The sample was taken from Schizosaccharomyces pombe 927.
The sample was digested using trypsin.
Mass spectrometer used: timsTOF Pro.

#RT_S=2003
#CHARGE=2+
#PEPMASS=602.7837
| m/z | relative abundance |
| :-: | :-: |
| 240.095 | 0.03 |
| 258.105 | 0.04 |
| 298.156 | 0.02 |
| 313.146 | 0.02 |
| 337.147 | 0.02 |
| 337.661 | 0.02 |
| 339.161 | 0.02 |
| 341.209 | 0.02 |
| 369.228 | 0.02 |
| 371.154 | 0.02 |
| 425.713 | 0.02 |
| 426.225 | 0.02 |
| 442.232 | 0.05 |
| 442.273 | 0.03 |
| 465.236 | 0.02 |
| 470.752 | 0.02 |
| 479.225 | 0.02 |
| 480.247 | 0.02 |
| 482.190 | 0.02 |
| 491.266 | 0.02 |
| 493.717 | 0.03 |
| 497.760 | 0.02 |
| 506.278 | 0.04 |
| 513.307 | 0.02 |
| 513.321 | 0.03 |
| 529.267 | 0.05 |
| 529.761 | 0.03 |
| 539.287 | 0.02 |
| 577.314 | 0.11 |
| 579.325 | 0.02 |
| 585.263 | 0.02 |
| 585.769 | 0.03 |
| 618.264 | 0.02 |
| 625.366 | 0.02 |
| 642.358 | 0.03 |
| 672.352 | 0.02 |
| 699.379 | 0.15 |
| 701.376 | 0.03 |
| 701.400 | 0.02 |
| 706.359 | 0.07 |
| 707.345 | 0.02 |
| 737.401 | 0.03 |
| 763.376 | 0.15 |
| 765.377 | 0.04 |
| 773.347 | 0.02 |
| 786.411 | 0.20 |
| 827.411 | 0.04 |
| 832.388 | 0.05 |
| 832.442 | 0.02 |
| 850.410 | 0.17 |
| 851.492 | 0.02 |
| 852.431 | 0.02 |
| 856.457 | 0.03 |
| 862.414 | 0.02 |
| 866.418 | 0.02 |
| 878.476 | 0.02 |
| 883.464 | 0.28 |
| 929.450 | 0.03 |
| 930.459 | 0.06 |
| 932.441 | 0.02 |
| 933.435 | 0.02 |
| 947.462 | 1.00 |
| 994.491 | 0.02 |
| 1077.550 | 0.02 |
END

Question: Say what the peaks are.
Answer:
b2-H2O 240.095
b2 258.105
b3-H2O 337.147
internal PSGE 371.154
y8²⁺ 425.713
y9-H2O²⁺ 465.236
b5-NH3 482.190
y4 506.278
y10-H2O²⁺ 529.267
y10-NH3²⁺ 529.761
y5 577.314
y6-CH4SO 642.358
y7-CH4SO 699.379
y6 706.359
y7 763.376
y8-CH4SO 786.411
y8-H2O 832.388
y8 850.410
y9-CH4SO 883.464
y9-H2O 929.450
y9 947.462

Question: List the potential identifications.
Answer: EQPSGEAM[Oxidation]IAR
ID confidence: 0.99

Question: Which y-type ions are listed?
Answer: y4, y5, y6, y7, y8 and y9.

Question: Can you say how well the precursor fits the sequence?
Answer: Expected m/z 602.7850; deviation -2.1 ppm.